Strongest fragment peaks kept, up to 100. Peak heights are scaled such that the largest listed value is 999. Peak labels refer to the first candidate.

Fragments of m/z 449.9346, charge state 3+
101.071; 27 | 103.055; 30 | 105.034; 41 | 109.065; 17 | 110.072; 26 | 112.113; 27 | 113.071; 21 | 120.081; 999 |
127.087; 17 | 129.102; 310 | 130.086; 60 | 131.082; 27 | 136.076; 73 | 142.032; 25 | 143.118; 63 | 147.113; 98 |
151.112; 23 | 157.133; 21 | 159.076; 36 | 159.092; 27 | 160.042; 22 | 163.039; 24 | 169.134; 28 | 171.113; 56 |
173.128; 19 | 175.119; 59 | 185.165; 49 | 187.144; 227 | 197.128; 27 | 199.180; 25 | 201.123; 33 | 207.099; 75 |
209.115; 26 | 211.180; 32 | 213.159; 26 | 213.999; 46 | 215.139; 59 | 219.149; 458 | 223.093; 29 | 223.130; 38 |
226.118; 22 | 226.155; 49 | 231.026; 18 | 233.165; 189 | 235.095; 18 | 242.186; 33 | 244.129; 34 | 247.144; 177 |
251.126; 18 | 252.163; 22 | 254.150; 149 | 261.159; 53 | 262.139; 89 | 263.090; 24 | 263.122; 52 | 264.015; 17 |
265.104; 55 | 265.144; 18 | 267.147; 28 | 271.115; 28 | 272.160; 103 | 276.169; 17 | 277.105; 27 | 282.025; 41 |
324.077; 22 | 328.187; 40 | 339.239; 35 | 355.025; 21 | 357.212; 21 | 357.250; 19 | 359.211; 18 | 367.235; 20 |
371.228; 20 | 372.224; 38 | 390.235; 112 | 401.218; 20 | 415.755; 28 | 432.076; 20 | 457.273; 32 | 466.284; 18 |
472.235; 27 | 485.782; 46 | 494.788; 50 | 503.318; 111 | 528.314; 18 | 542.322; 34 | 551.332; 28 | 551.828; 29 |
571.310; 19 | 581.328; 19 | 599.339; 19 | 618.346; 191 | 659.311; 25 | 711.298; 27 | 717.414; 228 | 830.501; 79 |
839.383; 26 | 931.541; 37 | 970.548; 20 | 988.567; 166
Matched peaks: immonium F = 120.081, y1-H2O+ = 129.102, y1-NH3+ = 130.086, int GT-CO = 131.082, int LG-CO = 143.118, y1+ = 147.113, int GT = 159.076, int LG = 171.113, int LV-CO = 185.165, int TL-CO = 187.144, int TL-H2O = 197.128, int LV = 213.159, int TL = 215.139, a2+ = 219.149, int FL-CO = 233.165, int IK = 242.186, y2-H2O+ = 244.129, b2+ = 247.144, y4++ = 252.163, int LGT-H2O = 254.150, int FL = 261.159, y2+ = 262.139, int LGT = 272.160, int LVD = 328.187, int DIK = 357.212, y6++ = 359.211, int GTLV = 371.228, y3-H2O+ = 372.224, y3+ = 390.235, y7++ = 415.755, y8-H2O++ = 457.273, y9-H2O++ = 485.782, y9++ = 494.788, y4+ = 503.318, y10-H2O++ = 542.322, y10++ = 551.332, y10++ M+1 = 551.828, y5+ = 618.346, y6+ = 717.414, y7+ = 830.501, y8+ = 931.541, y9-H2O+ = 970.548, y9+ = 988.567
Match: VFLGTLVDIKDK
How sure: 99%
Calculated mass: 1346.7810 Da
Error: +0.8 ppm
Explained intensity: 74%
Cleavages seen: 10 of 11
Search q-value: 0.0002
Precursor neutral mass: 1346.782 Da
Order not shown by the fragments: V1-F2

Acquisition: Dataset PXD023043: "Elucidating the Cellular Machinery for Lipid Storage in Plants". Organism of origin: Nicotiana benthamiana. Experimental condition: material: leaf GFP affinity capture eluate; extract: GFP-Trap pull-down, in-gel trypsin digest. Digestion of the proteins employed trypsin. The peptides were measured on Q Exactive.